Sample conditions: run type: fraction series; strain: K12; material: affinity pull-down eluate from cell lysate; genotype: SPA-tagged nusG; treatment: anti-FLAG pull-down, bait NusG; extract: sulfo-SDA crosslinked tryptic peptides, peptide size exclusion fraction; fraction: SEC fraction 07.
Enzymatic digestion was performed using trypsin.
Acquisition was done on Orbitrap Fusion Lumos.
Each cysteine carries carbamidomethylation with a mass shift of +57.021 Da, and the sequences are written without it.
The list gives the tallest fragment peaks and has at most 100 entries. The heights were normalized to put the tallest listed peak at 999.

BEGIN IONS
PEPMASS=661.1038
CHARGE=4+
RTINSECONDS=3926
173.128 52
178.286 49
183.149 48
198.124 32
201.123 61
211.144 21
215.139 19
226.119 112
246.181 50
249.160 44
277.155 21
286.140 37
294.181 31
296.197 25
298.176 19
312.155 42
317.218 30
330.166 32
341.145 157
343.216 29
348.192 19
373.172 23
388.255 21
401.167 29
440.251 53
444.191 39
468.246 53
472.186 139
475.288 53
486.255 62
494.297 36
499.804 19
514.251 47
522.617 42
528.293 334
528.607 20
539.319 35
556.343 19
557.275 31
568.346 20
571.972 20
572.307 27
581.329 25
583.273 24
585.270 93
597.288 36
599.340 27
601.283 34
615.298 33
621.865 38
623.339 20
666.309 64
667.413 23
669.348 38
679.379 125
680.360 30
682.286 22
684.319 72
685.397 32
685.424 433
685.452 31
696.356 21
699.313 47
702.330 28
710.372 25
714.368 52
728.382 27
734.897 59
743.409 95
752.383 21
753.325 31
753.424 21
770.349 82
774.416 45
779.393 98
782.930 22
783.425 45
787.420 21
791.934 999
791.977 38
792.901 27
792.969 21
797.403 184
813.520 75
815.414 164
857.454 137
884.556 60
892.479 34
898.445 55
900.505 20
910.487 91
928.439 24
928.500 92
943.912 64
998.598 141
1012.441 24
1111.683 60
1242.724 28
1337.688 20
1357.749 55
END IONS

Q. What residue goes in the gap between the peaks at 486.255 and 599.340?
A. Observed difference: 113.085. Matching residue: leucine or isoleucine (L/I). Residue mass: 113.084.

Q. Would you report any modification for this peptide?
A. No, none.

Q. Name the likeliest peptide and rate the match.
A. LSLGDLDTLMPQDMINAKPISAAVK 99%

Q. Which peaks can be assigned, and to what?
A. 173.128 [a2] | 183.149 [internal PI-CO] | 198.124 [internal PQ-CO] | 201.123 [b2] | 211.144 [internal PI] | 215.139 [internal TL] | 226.119 [internal PQ] | 246.181 [y2] | 286.140 [internal LGD] | 296.197 [b3-H2O] | 298.176 [internal PIS] | 312.155 [internal LDT-H2O] | 317.218 [y3] | 330.166 [internal LDT] | 341.145 [internal PQD] | 343.216 [y7++] | 373.172 [internal SLGD] | 388.255 [y4] | 401.167 [internal GDLD] | 440.251 [internal PISAA] | 468.246 [b5-H2O] | 472.186 [internal MPQD] | 475.288 [y5] | 486.255 [b5] | 499.804 [y10++] | 528.293 [y15+++] | 539.319 [internal PISAAV] | 556.343 [y11++] | 571.972 [y16+++] | 572.307 [y16+++ isotope] | 581.329 [b6-H2O] | 585.270 [internal PQDMI] | 599.340 [b6] | 621.865 [y12++] | 667.413 [y7-H2O] | 679.379 [y13++] | 685.424 [y7] | 696.356 [b7-H2O] | 699.313 [internal PQDMIN] | 714.368 [b7] | 734.897 [y14-NH3++] | 743.409 [y14++] | 782.930 [y15-H2O++] | 783.425 [y15-NH3++] | 787.420 [a8] | 791.934 [y15++] | 797.403 [b8-H2O] | 813.520 [y8] | 815.414 [b8] | 857.454 [y16++] | 884.556 [y9] | 900.505 [a9] | 910.487 [b9-H2O] | 928.500 [b9] | 998.598 [y10] | 1111.683 [y11] | 1242.724 [y12] | 1357.749 [y13]

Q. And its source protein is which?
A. DNA-directed RNA polymerase subunit beta (rpoB, P0A8V4), residues 479 to 503.

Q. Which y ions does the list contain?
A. y2, y3, y4, y5, y7, y8, y9, y10, y11, y12, y13, y14, y15 and y16.